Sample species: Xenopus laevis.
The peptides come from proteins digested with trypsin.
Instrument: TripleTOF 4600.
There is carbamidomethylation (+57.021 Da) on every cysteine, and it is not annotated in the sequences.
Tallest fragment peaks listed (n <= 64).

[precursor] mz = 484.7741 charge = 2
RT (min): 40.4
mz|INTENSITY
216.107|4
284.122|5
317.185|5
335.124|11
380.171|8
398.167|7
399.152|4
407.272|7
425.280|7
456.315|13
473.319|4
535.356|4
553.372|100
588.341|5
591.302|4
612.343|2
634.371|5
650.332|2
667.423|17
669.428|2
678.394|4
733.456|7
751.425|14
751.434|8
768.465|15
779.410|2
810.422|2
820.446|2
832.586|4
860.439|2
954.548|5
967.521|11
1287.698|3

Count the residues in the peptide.
9 residues long.

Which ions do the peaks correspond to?
y4+ = 456.315, y5+ = 553.372, y6+ = 667.423, y7+ = 768.465, y7-NH3+ = 751.434, b3-H2O+ = 284.122, b4-H2O+ = 398.167, b4-NH3+ = 399.152

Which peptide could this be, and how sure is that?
{"EATNPPVIK": "99%"}

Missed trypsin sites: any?
None.